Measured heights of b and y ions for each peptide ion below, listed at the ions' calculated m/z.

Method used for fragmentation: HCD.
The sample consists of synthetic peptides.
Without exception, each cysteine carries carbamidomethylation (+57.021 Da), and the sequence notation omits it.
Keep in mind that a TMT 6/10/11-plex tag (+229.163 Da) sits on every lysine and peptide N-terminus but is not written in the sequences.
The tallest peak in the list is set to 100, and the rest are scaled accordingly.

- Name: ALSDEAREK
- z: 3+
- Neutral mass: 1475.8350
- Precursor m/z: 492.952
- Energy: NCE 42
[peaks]
pk 301.207 38 b1+
pk 331.213 8 y3++
pk 366.732 100 y4++
pk 376.276 58 y1+
pk 414.291 27 b2+
pk 431.253 63 y5++
pk 486.769 8 b7++
pk 488.767 6 y6++
pk 501.323 13 b3+
pk 505.318 54 y2+
pk 532.283 7 y7++
pk 588.825 13 y8++
pk 616.350 90 b4+
pk 745.393 30 b5+
pk 816.430 4 b6+
END

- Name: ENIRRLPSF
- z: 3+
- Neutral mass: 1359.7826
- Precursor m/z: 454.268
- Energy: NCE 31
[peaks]
pk 166.086 100 y1+
pk 253.118 12 y2+
pk 350.171 39 y3+
pk 359.213 30 b1+
pk 371.724 18 b4++
pk 388.232 9 y6++
pk 444.774 12 y7++
pk 449.775 52 b5++
pk 463.255 9 y4+
pk 473.256 67 b2+
pk 501.796 39 y8++
pk 506.317 6 b6++
pk 554.843 6 b7++
pk 586.340 12 b3+
pk 598.359 6 b8++
pk 619.356 18 y5+
pk 742.441 3 b4+
END

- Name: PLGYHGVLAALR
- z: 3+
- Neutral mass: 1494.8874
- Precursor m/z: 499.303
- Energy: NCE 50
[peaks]
pk 175.119 64 y1+
pk 272.184 5 y5++
pk 288.203 6 y2+
pk 327.223 3 b1+
pk 359.240 5 y3+
pk 399.229 8 b5++
pk 427.740 10 b6++
pk 430.277 12 y4+
pk 440.307 41 b2+
pk 497.328 100 b3+
pk 543.361 14 y5+
pk 642.430 4 y6+
pk 660.392 44 b4+
pk 661.395 25 b11++
pk 699.451 16 y7+
END

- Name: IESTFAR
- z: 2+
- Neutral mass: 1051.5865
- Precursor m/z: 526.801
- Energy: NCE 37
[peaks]
pk 175.119 100 y1+
pk 246.156 3 y2+
pk 343.254 7 b1+
pk 393.224 3 y3+
pk 472.297 7 b2+
pk 559.329 6 b3+
pk 581.304 9 y5+
pk 660.377 20 b4+
pk 710.347 11 y6+
pk 807.445 14 b5+
END

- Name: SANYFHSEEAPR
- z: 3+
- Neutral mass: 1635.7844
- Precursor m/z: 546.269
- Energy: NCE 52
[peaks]
pk 175.119 25 y1+
pk 272.172 16 y2+
pk 317.202 31 b1+
pk 343.209 19 y3+
pk 388.239 47 b2+
pk 472.251 10 y4+
pk 502.282 100 b3+
pk 583.277 2 b8++
pk 601.294 4 y5+
pk 665.346 17 b4+
pk 688.326 13 y6+
pk 812.414 4 b5+
pk 825.385 3 y7+
END

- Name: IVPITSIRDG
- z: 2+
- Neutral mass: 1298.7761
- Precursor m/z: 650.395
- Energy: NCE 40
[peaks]
pk 191.066 3 y2+
pk 343.254 100 b1+
pk 347.167 7 y3+
pk 381.211 10 y7++
pk 429.738 2 y8++
pk 442.323 78 b2+
pk 460.251 5 y4+
pk 539.375 4 b3+
pk 547.283 6 y5+
pk 555.366 5 b8++
pk 612.879 4 b9++
pk 648.331 8 y6+
pk 652.460 16 b4+
pk 753.507 8 b5+
pk 761.415 4 y7+
pk 840.539 11 b6+
pk 858.468 64 y8+
pk 953.623 2 b7+
pk 957.536 29 y9+
END

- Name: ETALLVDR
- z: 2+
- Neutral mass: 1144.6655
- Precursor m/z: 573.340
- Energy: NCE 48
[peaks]
pk 175.119 100 y1+
pk 290.146 7 y2+
pk 359.213 21 b1+
pk 389.214 4 y3+
pk 460.260 30 b2+
pk 502.298 5 y4+
pk 531.298 66 b3+
pk 615.382 4 y5+
pk 644.382 48 b4+
pk 686.420 2 y6+
pk 757.466 7 b5+
pk 787.467 6 y7+
END

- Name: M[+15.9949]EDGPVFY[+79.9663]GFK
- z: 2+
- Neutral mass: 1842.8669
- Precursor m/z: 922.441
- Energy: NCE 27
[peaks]
pk 376.276 28 y1+
pk 377.206 13 b1+
pk 506.248 12 b2+
pk 580.366 15 y3+
pk 621.275 100 b3+
pk 678.297 7 b4+
pk 823.395 8 y4+
pk 970.464 14 y5+
pk 1021.486 3 b7+
pk 1069.532 2 y6+
pk 1166.585 7 y7+
pk 1223.606 51 y8+
pk 1264.516 2 b8+
pk 1338.633 4 y9+
pk 1467.676 2 y10+
pk 1468.606 4 b10+
END

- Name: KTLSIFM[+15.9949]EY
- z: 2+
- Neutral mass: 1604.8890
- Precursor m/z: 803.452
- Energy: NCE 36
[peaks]
pk 182.081 7 y1+
pk 311.124 2 y2+
pk 444.800 92 b4++
pk 458.159 6 y3+
pk 501.342 83 b5++
pk 574.876 100 b6++
pk 587.428 15 b1+
pk 605.228 1 y4+
pk 648.393 19 b7++
pk 688.476 11 b2+
pk 712.915 9 b8++
pk 801.560 16 b3+
pk 888.592 51 b4+
pk 1001.676 26 b5+
pk 1148.744 18 b6+
END

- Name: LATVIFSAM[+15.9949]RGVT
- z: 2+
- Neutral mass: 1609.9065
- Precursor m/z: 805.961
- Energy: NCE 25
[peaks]
pk 343.254 33 b1+
pk 414.291 23 b2+
pk 432.257 4 y4+
pk 515.339 15 b3+
pk 614.407 23 b4+
pk 650.329 5 y6+
pk 668.386 23 b10++
pk 696.897 7 b11++
pk 727.492 25 b5+
pk 737.361 9 y7+
pk 746.431 100 b12++
pk 874.560 11 b6+
pk 884.429 13 y8+
pk 961.592 4 b7+
pk 997.514 12 y9+
pk 1032.629 5 b8+
pk 1096.582 6 y10+
pk 1197.630 10 y11+
END

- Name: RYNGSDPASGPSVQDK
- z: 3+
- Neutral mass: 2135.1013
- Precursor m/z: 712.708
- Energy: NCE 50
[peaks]
pk 193.639 8 b1++
pk 332.192 5 b3++
pk 360.703 4 b4++
pk 376.276 93 y1+
pk 386.271 15 b1+
pk 404.219 12 b5++
pk 461.733 100 b6++
pk 491.303 34 y2+
pk 510.259 11 b7++
pk 545.778 3 b8++
pk 549.335 10 b2+
pk 619.361 38 y3+
pk 663.378 4 b3+
pk 718.430 12 y4+
pk 720.399 4 b4+
pk 805.462 12 y5+
pk 807.431 13 b5+
pk 922.458 80 b6+
END

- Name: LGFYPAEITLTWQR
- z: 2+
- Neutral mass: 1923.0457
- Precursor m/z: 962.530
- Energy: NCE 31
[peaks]
pk 175.119 52 y1+
pk 303.178 5 y2+
pk 343.254 70 b1+
pk 400.276 29 b2+
pk 489.257 9 y3+
pk 547.344 70 b3+
pk 590.305 7 y4+
pk 710.407 100 b4+
pk 804.436 10 y6+
pk 878.497 6 b6+
pk 917.520 20 y7+
pk 1007.540 19 b7+
pk 1046.563 5 y8+
pk 1117.600 7 y9+
pk 1120.624 13 b8+
pk 1214.653 71 y10+
pk 1221.672 6 b9+
pk 1334.756 7 b10+
pk 1377.716 20 y11+
pk 1435.803 6 b11+
pk 1524.785 6 y12+
pk 1581.806 18 y13+
END

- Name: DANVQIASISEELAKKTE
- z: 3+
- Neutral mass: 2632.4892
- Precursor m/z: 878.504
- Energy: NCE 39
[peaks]
pk 345.197 50 b1+
pk 416.234 29 b2+
pk 482.316 2 y4++
pk 517.834 5 y5++
pk 530.277 100 b3+
pk 574.376 11 y6++
pk 606.366 22 y3+
pk 629.346 57 b4+
pk 638.897 5 y7++
pk 746.935 5 y9++
pk 757.404 94 b5+
pk 803.477 3 y10++
pk 846.993 5 y11++
pk 870.488 24 b6+
pk 882.511 5 y12++
pk 939.053 4 y13++
pk 941.525 20 b7+
pk 963.624 10 y4+
pk 1003.083 3 y14++
pk 1014.573 4 b15++
pk 1028.557 13 b8+
pk 1034.661 12 y5+
pk 1141.641 4 b9+
pk 1147.745 10 y6+
pk 1405.830 3 y8+
pk 1486.759 3 b12+
pk 1492.862 8 y9+
pk 1692.978 3 y11+
END